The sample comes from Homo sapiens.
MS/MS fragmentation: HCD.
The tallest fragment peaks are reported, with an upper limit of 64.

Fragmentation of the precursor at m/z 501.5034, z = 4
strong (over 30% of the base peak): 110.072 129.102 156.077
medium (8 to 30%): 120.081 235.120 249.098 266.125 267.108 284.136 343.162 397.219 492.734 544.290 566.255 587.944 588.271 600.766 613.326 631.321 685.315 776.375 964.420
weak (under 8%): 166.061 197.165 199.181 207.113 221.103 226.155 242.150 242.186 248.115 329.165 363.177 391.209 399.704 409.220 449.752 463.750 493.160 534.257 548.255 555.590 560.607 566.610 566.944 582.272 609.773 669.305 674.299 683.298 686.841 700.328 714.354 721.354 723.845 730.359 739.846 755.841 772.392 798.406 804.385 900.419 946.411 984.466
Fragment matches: [(156.077, "y1 +H"), (284.136, "y2 +Q"), (397.219, "y3 +L"), (544.290, "y4 +F"), (631.321, "y5 +S"), (964.420, "y8 +GEM(ox)"), (700.328, "y12²⁺"), (555.590, "y14³⁺ +HQ"), (587.944, "y15³⁺ +P"), (242.186, "b2 +IK"), (463.750, "b8²⁺"), (613.326, "b11²⁺ +IGE"), (409.220, "b11³⁺"), (686.841, "b12²⁺ +M(ox)"), (730.359, "b13²⁺ +S"), (266.125, "y2-H2O"), (267.108, "y2-NH3"), (714.354, "y6-CH4SO"), (900.419, "y8-CH4SO"), (946.411, "y8-H2O"), (755.841, "y13-NH3²⁺"), (721.354, "b13-H2O²⁺"), (226.155, "internal KP"), (235.120, "internal PH"), (242.150, "internal LQ"), (363.177, "internal PHQ"), (548.255, "internal PHQGQ"), (685.315, "internal PHQGQH"), (110.072, "immonium H"), (120.081, "immonium F")]
Shortlist:
  IKPHQGQHIGEM(ox)SFLQH, probability 0.99
Modifications: oxidation on M12
Chemical formula: C88H135N27O25S
Error: +0.1 ppm
Protein's organism: Homo sapiens
Residues the ladder does not order: I1-K2, H4-Q5, G6-H8, G10-E11